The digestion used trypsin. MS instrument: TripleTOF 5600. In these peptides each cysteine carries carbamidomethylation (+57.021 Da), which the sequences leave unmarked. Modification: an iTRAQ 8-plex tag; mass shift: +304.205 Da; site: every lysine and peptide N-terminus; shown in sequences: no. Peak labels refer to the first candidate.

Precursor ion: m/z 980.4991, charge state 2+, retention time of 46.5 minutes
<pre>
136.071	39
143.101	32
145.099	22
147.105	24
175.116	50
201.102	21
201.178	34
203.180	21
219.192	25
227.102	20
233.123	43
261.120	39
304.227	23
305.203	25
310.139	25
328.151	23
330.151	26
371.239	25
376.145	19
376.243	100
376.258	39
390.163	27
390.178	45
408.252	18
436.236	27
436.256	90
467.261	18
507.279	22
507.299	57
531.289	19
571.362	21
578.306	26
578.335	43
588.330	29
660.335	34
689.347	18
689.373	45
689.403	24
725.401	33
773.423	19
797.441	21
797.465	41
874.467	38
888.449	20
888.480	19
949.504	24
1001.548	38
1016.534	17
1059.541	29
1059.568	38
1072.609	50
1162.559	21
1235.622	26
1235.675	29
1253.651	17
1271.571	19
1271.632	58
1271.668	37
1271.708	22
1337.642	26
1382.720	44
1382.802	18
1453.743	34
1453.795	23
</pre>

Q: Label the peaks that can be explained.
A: 175.12 is y1, 371.24 is y3, 571.36 is y5, 797.44 is y7, 1001.55 is y9, 1235.62 is y11, 1382.72 is y12, 1453.74 is y13, 436.26 is b1, 507.30 is b2, 578.34 is b3, 725.40 is b4, 888.45 is b5, 1016.53 is b7, 408.25 is a1, 310.14 is internal PET-H2O, 328.15 is internal PET

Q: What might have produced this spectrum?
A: MAAFYAGFPETVPVR (0.99)

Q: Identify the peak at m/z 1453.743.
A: m/z 1453.743 is due to y13, that is, the last 13 residues (AFYAGFPETVPVR), charge 1+.

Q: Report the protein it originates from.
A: acetyl-CoA C-acyltransferase (PKT, A0A0R4UXQ1), residues 119 to 133 (other genes whose proteins hold it: 1).

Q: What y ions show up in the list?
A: y1, y3, y5, y7, y9, y11, y12 and y13.